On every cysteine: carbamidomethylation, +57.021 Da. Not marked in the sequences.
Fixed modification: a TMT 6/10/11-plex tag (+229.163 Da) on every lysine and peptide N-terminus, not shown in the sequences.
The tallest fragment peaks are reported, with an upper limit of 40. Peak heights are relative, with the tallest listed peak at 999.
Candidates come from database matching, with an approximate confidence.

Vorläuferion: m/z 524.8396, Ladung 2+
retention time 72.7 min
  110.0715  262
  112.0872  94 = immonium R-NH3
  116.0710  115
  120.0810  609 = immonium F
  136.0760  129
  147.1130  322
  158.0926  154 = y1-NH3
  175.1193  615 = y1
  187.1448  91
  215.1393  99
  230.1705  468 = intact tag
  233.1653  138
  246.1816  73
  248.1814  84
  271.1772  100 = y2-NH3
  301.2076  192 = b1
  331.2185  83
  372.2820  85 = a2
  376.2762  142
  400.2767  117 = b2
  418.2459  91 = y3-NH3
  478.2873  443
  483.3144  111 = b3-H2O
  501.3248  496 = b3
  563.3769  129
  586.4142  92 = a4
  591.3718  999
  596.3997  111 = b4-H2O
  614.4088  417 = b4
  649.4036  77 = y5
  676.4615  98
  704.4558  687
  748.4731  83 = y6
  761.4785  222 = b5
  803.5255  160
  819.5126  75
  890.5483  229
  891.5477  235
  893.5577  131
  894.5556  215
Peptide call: AVTIFLR (near certain, 99%)
PTMs: only the fixed ones
Cleavages seen: 6 of 6
Neutral mass: 1047.665 Da
Stretches of unproven order: none

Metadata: Material from Drosophila melanogaster was analysed. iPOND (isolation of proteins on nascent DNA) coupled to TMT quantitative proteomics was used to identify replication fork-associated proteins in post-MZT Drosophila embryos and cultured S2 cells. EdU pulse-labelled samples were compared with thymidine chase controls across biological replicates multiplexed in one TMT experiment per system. Conditions of this sample: extract: iPOND streptavidin pull-down of EdU-labelled nascent chromatin; multiplexed conditions: EdU pulse and thymidine chase replicates. Digestion: trypsin. MS/MS fragmentation: HCD.